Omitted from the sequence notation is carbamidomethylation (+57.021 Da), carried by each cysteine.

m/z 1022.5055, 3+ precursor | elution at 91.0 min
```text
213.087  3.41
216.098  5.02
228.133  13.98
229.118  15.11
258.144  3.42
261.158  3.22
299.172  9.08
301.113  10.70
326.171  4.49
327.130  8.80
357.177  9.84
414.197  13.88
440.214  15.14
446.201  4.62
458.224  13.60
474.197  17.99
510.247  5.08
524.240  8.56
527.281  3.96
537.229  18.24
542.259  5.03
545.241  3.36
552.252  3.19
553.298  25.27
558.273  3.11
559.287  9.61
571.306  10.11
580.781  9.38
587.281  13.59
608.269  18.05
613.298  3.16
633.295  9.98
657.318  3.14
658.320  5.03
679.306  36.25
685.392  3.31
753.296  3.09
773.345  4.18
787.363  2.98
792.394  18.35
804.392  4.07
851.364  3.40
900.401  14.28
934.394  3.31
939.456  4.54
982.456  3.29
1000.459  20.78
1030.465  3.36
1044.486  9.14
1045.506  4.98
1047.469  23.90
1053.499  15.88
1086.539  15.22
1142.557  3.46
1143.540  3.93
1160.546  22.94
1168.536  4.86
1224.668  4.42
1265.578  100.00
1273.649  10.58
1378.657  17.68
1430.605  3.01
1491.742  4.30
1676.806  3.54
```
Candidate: IDQGKDDQFLLDGQLLPDNFIAACTEK as its M+1 isotope
Confidence in the match: 90%
Modified residues: only the fixed ones
Molecular formula: C134H210N34O46S
Calculated mass: 3063.4859 Da
Matched intensity: 71%
Taxon: Homo sapiens
Measured neutral mass: 3064.495 Da (M+1 peak)
Residues the ladder does not order: I1-D2, K5-D6, D7-Q8, G13-Q14, C24-K27
What each peak is:
  537.229 y4
  608.269 y5
  679.306 y6
  792.394 y7
  939.456 y8
  1053.499 y9
  1168.536 y10
  1265.578 y11
  633.295 y11(2+)
  1378.657 y12
  1491.742 y13
  1676.806 y15
  229.118 b2
  357.177 b3
  414.197 b4
  657.318 b6
  900.401 b8
  1047.469 b9
  524.240 b9(2+)
  1160.546 b10
  580.781 b10(2+)
  1273.649 b11
  258.144 y2-H2O
  1142.557 b10-H2O
  1143.540 b10-NH3
  213.087 PD internal
  261.158 FL internal
  299.172 GQL internal
  301.113 DQG internal
  326.171 LPD internal
  327.130 PDN internal
  440.214 LPDN internal
  474.197 PDNF internal
  587.281 PDNFI internal
  658.320 PDNFIA internal

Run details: Material from Homo sapiens was analysed. Sample conditions: clinical group: rheumatoid arthritis; material: CD14+ monocytes; treatment: tocilizumab; time: 4 months; method: LC-MS/MS Q Exactive. Fragmented using HCD.